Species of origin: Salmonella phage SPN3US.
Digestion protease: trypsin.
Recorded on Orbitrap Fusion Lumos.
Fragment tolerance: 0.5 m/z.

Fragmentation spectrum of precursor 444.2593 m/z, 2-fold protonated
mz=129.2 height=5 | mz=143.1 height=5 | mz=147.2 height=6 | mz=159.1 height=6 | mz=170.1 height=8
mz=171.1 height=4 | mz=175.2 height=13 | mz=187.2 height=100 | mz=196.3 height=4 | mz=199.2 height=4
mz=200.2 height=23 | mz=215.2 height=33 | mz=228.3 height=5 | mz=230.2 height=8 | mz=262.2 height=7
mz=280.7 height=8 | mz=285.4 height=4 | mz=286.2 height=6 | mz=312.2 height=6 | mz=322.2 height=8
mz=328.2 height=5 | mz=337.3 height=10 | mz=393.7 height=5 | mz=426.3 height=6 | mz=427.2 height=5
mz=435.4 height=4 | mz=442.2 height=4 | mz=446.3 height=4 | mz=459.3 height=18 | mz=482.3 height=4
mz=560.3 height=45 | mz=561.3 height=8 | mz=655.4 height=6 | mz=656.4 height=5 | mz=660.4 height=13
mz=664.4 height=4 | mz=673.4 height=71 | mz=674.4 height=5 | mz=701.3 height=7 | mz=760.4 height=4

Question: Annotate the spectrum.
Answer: y1 (175.2) | y2 (322.2) | y3 (459.3) | y4 (560.3) | y4^2 (280.7) | y5 (673.4) | y5^2 (337.3) | y6^2 (393.7) | b2 (215.2) | y3-17 (442.2) | y5-18 (655.4) | a2 (187.2) | precursor-18^2 (435.4) | y4 M+1 (561.3) | y5 M+1 (674.4)

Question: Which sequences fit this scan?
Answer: {"TLLTHFR": "99%"}

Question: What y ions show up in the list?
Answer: y1, y2, y3, y4, y5 and y6.